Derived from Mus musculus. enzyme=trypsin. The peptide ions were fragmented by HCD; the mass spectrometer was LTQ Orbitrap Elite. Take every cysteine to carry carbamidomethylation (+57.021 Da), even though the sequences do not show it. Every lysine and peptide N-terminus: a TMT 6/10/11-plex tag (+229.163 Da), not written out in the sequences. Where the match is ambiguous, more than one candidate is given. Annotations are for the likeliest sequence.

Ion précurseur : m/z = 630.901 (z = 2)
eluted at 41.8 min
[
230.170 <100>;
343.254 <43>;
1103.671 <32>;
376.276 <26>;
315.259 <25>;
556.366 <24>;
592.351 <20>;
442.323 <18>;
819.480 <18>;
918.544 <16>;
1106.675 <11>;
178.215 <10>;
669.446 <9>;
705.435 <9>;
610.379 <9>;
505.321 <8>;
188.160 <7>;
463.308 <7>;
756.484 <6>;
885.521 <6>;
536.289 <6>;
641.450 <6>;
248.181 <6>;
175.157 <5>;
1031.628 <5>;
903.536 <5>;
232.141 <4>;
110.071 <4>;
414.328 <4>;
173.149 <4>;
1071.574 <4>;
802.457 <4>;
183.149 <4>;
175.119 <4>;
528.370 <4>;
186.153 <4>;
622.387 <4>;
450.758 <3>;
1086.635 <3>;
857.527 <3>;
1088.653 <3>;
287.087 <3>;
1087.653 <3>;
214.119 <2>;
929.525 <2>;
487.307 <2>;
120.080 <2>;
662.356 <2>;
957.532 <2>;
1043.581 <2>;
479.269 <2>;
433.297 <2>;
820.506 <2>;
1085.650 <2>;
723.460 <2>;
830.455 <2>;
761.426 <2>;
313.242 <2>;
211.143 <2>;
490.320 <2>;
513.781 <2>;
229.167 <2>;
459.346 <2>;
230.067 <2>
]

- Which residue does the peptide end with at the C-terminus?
  K, that is, lysine.

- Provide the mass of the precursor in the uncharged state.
  Taking the proton mass 1.00728 off the m/z and then multiplying by 2 gives 1259.787 Da.

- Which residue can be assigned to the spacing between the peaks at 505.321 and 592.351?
  The gap is 87.030, which matches serine (S), residue mass 87.032.

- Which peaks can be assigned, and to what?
  376.276 = y1+ +K; 505.321 = y2+ +E; 592.351 = y3+ +S; 705.435 = y4+ +L; 819.480 = y5+ +N; 918.544 = y6+ +V; 343.254 = b1+ +L; 442.323 = b2+ +V; 556.366 = b3+ +N; 669.446 = b4+ +L; 756.484 = b5+ +S; 885.521 = b6+ +E; 487.307 = y2-H2O+; 802.457 = y5-NH3+; 315.259 = a1+; 414.328 = a2+; 528.370 = a3+; 641.450 = a4+; 857.527 = a6+; 622.387 = precursor-NH3++; 214.119 = internal-VN; 230.170 = whole tag

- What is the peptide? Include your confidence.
  1. LVNLSEK 99%

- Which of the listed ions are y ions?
  y1, y2, y3, y4, y5 and y6.

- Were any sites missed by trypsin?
  The peptide contains none.